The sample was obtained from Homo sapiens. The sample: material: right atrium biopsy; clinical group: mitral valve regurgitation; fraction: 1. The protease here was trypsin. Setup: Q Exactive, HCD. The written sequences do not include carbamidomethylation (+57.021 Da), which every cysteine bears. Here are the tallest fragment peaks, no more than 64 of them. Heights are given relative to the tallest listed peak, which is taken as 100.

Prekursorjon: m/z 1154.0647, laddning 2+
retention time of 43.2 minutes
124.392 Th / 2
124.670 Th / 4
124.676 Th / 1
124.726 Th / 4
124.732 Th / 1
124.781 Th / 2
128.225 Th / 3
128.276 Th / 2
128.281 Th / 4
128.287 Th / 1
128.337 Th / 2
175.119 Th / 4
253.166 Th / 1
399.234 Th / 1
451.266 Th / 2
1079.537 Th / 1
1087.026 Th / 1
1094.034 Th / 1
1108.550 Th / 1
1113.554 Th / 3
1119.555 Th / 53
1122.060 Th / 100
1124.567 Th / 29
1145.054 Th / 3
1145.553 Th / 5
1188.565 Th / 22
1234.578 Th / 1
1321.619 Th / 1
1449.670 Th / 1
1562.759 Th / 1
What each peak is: y1 (175.119); b2-NH3 (253.166); b3 (399.234); y3 (451.266); y8 (1119.555); p-CH4SO^2 (1122.060); b11-CH4SO (1124.567); p-H2O^2 (1145.054); p-NH3^2 (1145.553); b11 (1188.565); y9 (1234.578); y10 (1321.619); y11 (1449.670); y12 (1562.759)
Likeliest peptide: IREGM[+15.9949]AALQSDPWQQELYR [good]
PTMs: oxidation on M5 | Theoretical neutral mass: 2306.1114 Da | Mass error: +1.5 ppm | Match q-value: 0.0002 | Protein: Very long-chain specific acyl-CoA dehydrogenase, mitochondrial (ACADVL, P49748) | Location: 614-632 | Residues the ladder does not order: I1-E3, G4-A7, P12-E16, L17-Y18